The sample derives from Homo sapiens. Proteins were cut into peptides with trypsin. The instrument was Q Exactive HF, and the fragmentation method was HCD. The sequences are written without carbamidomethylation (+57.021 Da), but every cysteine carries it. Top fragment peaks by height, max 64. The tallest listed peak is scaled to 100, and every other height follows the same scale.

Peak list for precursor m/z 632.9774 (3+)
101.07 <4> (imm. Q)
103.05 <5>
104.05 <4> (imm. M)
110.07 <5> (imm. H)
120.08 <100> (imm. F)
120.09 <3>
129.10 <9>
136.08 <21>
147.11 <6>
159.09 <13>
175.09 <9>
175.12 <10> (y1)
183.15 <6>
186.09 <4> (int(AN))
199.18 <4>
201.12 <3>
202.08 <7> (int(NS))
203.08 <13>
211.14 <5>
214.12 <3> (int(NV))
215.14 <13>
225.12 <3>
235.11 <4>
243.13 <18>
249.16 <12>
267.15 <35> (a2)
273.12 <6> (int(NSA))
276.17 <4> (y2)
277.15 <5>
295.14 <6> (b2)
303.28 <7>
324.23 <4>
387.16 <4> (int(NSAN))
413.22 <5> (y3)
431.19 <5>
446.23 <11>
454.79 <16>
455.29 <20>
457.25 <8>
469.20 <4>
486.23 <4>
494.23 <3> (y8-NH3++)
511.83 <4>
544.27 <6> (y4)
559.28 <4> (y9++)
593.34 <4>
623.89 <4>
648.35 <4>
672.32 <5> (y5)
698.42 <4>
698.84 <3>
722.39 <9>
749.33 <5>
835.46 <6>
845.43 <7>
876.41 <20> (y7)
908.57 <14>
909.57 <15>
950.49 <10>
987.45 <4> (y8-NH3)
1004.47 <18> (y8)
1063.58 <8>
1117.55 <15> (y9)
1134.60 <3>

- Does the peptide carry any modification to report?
  No modifications to list.

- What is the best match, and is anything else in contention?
  1) FFNSANVLQGFQMHTR | very strong
Probable second peptide in the scan: MALDIEIAAYR, charge 2, m/z 633.33; its peaks: b2 = 203.08, b4 = 431.19, y5 = 593.34, y7 = 835.46, y8 = 950.49, y9 = 1063.58